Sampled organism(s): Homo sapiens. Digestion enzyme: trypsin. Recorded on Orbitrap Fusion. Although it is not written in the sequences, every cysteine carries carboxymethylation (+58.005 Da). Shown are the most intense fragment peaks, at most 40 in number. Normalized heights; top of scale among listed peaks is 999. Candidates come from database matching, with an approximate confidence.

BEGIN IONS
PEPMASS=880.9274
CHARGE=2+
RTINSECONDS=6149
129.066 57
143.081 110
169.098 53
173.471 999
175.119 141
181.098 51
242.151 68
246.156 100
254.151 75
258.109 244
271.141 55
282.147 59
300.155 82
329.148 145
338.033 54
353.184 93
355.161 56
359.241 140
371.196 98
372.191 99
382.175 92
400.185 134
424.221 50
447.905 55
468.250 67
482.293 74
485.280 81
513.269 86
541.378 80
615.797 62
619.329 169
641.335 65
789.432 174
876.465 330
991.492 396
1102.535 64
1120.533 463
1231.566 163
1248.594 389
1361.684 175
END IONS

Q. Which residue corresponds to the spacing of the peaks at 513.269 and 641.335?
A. Observed difference: 128.066. Matching residue: glutamine (Q). Residue mass: 128.059.

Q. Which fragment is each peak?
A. {"y1 +R": 175.119, "y2 +A": 246.156, "y3 +L": 359.241, "y5 +CV": 619.329, "y7 +GL": 789.432, "y8 +S": 876.465, "y9 +D": 991.492, "y10 +E": 1120.533, "y11 +Q": 1248.594, "y12 +L": 1361.684, "b2 +AA": 143.081, "b4 +AG": 271.141, "b5 +E": 400.185, "b6 +L": 513.269, "b7 +Q": 641.335, "y10-H2O": 1102.535, "y11-NH3": 1231.566, "y11-H2O++": 615.797, "b5-H2O": 382.175, "a5": 372.191, "int(AG)": 129.066, "int(LQ)": 242.151, "int(QE)": 258.109, "int(GEL-H2O)": 282.147, "int(GEL)": 300.155, "int(AAGE)": 329.148, "int(ELQ-H2O)": 353.184, "int(ELQ)": 371.196}

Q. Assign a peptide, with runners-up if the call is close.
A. AAAGELQEDSGLCVLAR (0.99)

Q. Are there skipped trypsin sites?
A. None.

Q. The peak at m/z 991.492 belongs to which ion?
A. It is y9 at m/z 991.492: the last 9 residues (DSGLCVLAR), charge 1+.

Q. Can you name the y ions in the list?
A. y1, y2, y3, y5, y7, y8, y9, y10, y11 and y12.

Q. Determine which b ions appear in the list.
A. b2, b4, b5, b6 and b7.